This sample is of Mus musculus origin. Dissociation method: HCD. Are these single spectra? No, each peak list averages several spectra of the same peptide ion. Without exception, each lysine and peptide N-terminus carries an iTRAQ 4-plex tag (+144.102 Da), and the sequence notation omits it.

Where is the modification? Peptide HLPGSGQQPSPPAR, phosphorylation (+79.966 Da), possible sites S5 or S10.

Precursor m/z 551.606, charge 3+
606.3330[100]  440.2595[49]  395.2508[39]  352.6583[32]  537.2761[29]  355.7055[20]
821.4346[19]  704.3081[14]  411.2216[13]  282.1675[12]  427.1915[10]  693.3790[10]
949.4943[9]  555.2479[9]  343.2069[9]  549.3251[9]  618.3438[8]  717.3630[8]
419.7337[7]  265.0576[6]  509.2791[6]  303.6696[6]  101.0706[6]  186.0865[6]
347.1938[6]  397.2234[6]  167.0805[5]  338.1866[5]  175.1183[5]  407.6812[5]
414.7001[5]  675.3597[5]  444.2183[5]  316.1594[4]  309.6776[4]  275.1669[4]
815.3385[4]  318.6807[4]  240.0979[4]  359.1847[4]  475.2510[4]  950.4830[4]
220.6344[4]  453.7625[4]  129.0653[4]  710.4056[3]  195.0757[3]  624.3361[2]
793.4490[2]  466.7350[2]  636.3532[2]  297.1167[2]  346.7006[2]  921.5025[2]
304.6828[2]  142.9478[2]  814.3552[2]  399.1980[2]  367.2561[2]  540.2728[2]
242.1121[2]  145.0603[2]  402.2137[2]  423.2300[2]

The assignment to S10 agrees with y6(2+) at 352.6583, b7(2+) at 411.2216 and b7 at 821.4346, while the assignment to S5 does not. It sits on S10: HLPGSGQQPS(ph)PPAR.

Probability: 99%
Identified fragments:
ion	m/z
immonium Q	101.0706
int. GS	145.0603
y1	175.1183
int. GQ	186.0865
y4(2+)	220.6344
int. PGS	242.1121
int. PS(ph)	265.0576
b4(2+)	275.1669
b1	282.1675
y6-H3PO4(2+)	303.6696
b5-H2O(2+)	309.6776
b5(2+)	318.6807
b6-H2O(2+)	338.1866
y3	343.2069
b6(2+)	347.1938
y6(2+)	352.6583
a2	367.2561
b2	395.2508
b7-H2O(2+)	402.2137
y7-H2O(2+)	407.6812
b7(2+)	411.2216
y4-NH3	423.2300
int. PGSGQ	427.1915
y4	440.2595
b8-NH3(2+)	466.7350
b8(2+)	475.2510
y5-H3PO4	509.2791
b4	549.3251
int. PGSGQQ	555.2479
y6-H3PO4	606.3330
b5-H2O	618.3438
b5	636.3532
b6	693.3790
y6	704.3081
a7	793.4490
y7-H2O	814.3552
y7-NH3	815.3385
b7	821.4346
a8	921.5025
b8	949.4943
b8 iso1	950.4830